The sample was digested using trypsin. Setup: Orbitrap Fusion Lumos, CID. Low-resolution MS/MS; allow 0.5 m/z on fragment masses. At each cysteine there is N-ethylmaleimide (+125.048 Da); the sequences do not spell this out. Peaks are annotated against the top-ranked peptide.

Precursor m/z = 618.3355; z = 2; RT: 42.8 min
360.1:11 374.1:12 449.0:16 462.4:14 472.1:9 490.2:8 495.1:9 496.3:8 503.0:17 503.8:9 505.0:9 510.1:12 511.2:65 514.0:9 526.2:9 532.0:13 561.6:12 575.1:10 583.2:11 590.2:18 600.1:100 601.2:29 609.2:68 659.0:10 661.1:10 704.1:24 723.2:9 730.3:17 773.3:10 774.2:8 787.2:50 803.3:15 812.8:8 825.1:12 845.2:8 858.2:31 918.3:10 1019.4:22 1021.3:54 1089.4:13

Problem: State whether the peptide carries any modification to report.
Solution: The answer is no.

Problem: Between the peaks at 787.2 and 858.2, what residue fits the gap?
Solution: Gap 71.0: alanine (A), residue mass 71.0.

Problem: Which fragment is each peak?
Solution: y(3) 374.1, b(4) 449.0, y(4) 503.0, y(9)++ 511.2, y(10)++ 561.6, parent-H2O++ 609.2, y(6) 730.3, y(7) 787.2, b(8)-NH3 845.2, y(8) 858.2, y(9) 1021.3, b(10) 1089.4

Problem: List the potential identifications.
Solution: {"LTYAGNLENLK": "99%"}

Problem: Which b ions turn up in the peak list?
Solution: b4 and b10.